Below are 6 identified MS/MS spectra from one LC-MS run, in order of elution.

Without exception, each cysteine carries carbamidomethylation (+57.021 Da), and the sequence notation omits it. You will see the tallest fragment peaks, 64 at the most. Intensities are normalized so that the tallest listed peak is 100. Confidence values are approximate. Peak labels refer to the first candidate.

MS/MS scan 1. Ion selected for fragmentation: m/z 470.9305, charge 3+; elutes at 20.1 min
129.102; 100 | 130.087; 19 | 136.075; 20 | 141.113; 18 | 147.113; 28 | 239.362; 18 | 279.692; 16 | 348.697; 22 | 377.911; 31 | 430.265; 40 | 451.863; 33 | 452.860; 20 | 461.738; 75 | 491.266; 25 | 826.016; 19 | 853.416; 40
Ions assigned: y1 +K at 147.11, y4 +PSV at 430.27, b6 at 853.42, b7^2+ +K at 491.27, y1-18 at 129.10, y1-17 at 130.09, immonium Y at 136.08
Putative peptide: KREFYEKPSVK
Estimated probability: 0.90
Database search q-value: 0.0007 | Species: Bacillus atrophaeus | Precursor neutral mass: 1409.770 Da

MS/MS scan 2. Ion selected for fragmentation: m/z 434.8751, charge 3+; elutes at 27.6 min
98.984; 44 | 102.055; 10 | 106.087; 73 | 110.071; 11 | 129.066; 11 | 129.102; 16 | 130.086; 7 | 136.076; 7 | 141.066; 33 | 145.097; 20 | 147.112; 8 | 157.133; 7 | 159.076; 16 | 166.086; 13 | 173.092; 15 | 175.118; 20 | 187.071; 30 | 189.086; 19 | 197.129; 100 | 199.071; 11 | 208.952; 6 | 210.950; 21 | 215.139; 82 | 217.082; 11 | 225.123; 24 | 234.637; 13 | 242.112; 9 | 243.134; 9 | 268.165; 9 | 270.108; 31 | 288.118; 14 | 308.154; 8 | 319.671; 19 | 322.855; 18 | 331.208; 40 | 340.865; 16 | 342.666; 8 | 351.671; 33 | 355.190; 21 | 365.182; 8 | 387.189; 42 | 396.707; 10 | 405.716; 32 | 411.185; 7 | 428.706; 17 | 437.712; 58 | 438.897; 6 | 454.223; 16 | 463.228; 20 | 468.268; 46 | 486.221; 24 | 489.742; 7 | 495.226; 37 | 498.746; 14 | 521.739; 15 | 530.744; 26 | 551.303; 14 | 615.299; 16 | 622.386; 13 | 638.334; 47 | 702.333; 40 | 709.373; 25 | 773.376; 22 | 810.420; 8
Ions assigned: y1 +R at 175.12, y3 +GV at 331.21, y4 +H at 468.27, y4^2+ at 234.64, y5 +M[+15.9949] at 615.30, y5^2+ at 308.15, y6 +S at 702.33, y6^2+ at 351.67, y7 +A at 773.38, y7^2+ at 387.19, y8^2+ +T at 437.71, y9^2+ +D at 495.23, y10^2+ +A at 530.74, b2 +EL at 243.13, y5-64 at 551.30, y6-64 at 638.33, y6-64^2+ at 319.67, y6-18^2+ at 342.67, y7-64 at 709.37, y7-64^2+ at 355.19, y8-64 at 810.42, y8-64^2+ at 405.72, y8-18^2+ at 428.71, y9-64^2+ at 463.23, y9-18^2+ at 486.22, y10-64^2+ at 498.75, y10-18^2+ at 521.74, b2-18 at 225.12, b4-18 at 411.19, a1 at 102.06, a2 at 215.14, internal AS-18 at 141.07, internal TA-28 at 145.10, internal AS at 159.08, internal TA at 173.09, internal AD at 187.07, internal DT-28 at 189.09, internal DT-18 at 199.07, internal DT at 217.08, internal ADT-18 at 270.11, internal ADT at 288.12, immonium H at 110.07
Putative peptide: ELADTASM[+15.9949]HGVR
Estimated probability: 0.99
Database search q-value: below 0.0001 | Species: Bacillus atrophaeus | Precursor neutral mass: 1301.603 Da

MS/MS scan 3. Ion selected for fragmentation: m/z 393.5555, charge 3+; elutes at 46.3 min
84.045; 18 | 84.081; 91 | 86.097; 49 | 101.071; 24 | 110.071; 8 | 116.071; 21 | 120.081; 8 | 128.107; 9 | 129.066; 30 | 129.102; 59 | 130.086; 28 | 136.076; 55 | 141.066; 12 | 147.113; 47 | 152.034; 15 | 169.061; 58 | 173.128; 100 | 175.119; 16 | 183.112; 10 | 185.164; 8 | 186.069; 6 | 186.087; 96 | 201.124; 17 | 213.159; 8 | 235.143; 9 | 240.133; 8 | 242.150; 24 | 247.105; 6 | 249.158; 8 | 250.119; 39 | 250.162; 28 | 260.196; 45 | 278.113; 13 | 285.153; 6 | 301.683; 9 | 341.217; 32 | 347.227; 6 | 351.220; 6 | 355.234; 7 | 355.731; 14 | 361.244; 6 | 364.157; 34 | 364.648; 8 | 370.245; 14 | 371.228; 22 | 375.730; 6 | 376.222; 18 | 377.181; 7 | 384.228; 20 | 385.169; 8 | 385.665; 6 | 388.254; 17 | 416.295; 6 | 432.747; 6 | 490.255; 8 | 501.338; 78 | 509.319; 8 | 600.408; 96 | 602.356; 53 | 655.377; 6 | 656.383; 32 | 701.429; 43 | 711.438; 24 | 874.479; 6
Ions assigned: y1 +R at 175.12, y3 +LK at 416.30, y5 +GE at 602.36, y5^2+ at 301.68, y6 +V at 701.43, y6^2+ at 351.22, y7^2+ +Y at 432.75, b2 +TV at 201.12, b2-18 at 183.11, a2 at 173.13, internal ELK at 371.23, internal VNY at 377.18, immonium E-18 at 84.05, immonium K-17 at 84.08, immonium L/I at 86.10, immonium Y at 136.08
Putative peptide: TVNYVGELKR
Estimated probability: 0.99
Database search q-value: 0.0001 | Species: Bacillus atrophaeus | Precursor neutral mass: 1177.645 Da

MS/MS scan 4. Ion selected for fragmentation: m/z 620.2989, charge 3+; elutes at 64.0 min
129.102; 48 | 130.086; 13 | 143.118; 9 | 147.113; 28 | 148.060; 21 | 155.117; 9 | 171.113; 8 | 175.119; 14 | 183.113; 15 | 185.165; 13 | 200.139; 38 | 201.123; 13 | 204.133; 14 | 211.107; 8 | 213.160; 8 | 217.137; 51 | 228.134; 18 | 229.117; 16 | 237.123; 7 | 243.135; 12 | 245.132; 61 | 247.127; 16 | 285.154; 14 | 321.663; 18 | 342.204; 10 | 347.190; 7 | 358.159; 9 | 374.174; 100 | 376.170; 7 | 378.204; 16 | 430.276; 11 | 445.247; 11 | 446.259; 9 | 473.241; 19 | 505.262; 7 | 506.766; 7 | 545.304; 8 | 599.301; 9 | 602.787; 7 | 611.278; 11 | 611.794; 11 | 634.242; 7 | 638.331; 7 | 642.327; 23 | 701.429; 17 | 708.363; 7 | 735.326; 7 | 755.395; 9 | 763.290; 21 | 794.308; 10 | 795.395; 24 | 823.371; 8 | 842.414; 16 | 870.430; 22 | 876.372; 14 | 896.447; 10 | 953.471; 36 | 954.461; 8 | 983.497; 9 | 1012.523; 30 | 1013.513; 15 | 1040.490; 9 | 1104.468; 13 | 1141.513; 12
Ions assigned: y1 +K at 147.11, y2 +G at 204.13, y5 +DSV at 505.26, y6 +H at 642.33, y6^2+ at 321.66, y7 +L at 755.40, y7^2+ at 378.20, y8 +D at 870.43, y9 +L at 983.50, b5 at 634.24, b6 +E at 763.29, b7 +L at 876.37, b9 +LD at 1104.47, b12^2+ +LHD at 735.33, y1-18 at 129.10, y1-17 at 130.09, b9-64 at 1040.49, internal LLD at 342.20, internal DEL at 358.16
Putative peptide: KDM[+15.9949]QDELLDLHDSVGK
Estimated probability: 0.99
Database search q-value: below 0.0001 | Species: Bacillus atrophaeus | Precursor neutral mass: 1857.875 Da
Likely also present: VGMGTSYDVGVR/2 at m/z 620.80, with y1 at 175.12, y4 at 430.28, y5 at 545.30, y6 at 708.36, y7 at 795.40, y8 at 896.45, y9 at 953.47

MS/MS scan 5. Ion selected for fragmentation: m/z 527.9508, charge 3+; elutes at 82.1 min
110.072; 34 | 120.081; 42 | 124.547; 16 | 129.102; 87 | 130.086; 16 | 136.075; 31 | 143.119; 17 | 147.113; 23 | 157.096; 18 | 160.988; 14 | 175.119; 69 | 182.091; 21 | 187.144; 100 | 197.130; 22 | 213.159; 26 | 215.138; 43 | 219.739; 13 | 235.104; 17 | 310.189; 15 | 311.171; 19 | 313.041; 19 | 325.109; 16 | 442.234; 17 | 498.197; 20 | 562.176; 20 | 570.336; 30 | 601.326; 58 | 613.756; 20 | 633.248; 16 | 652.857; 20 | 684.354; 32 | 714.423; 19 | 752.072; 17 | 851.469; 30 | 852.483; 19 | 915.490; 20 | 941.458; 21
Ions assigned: y1 +R at 175.12, y5 at 601.33, y7 +HL at 851.47, y12^2+ at 684.35, b2 +TL at 215.14, b2-18 at 197.13, a2 at 187.14, immonium H at 110.07
Putative peptide: TLGM[+15.9949]NVVHLPELSR
Estimated probability: 0.90
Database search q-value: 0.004 | Species: Bacillus atrophaeus | Precursor neutral mass: 1580.831 Da

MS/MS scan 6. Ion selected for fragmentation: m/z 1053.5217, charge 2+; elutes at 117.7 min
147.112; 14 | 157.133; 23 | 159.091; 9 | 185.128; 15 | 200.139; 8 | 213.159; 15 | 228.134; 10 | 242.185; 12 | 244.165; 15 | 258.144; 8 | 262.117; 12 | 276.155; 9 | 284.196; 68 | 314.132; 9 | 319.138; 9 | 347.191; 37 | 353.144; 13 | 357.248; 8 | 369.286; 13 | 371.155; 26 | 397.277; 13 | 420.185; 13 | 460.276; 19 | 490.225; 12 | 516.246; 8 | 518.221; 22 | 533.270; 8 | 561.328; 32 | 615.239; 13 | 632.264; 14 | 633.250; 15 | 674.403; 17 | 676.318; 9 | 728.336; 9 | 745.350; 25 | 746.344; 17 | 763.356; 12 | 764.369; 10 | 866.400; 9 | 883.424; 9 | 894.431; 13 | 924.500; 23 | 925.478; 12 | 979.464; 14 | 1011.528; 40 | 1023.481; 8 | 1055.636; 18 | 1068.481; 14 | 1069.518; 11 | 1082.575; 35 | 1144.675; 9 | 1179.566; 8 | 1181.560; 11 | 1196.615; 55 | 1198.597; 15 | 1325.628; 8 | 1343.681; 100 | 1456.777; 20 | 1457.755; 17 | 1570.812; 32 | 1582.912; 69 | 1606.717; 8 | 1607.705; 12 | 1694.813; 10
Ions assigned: y1 +K at 147.11, y2 +E at 276.16, y3 +A at 347.19, y4 +I at 460.28, y5 +T at 561.33, y6 +L at 674.40, y8 +SY at 924.50, y9 +S at 1011.53, y10 +A at 1082.58, y11 +N at 1196.62, y12 +F at 1343.68, y13 +I at 1456.78, y14 +N at 1570.81, b7 at 763.36, y2-18 at 258.14, y10-17^2+ at 533.27, b3-18 at 314.13, b4-18 at 371.16, b5-18 at 518.22, b6-18 at 632.26, b6-17 at 633.25, b7-18 at 745.35, b7-17 at 746.34, internal IA-28 at 157.13, internal IA at 185.13, internal NI-28 at 200.14, internal NI at 228.13, internal FN at 262.12, internal GFN at 319.14, internal TGFN at 420.19
Putative peptide: ETTGFNIFNASSYLTIAEK
Estimated probability: 0.99
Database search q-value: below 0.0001 | Species: Bacillus atrophaeus | Precursor neutral mass: 2105.029 Da

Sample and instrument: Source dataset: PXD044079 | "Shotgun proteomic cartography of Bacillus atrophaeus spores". Sample: Bacillus atrophaeus ATCC 9372. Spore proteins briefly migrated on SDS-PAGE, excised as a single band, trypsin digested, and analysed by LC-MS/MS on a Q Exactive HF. Recorded for this sample: strain: ATCC 9372; material: spores; extract: SDS-PAGE single band, trypsin digest. The protease used was trypsin. Mass spectrometer: Q Exactive HF.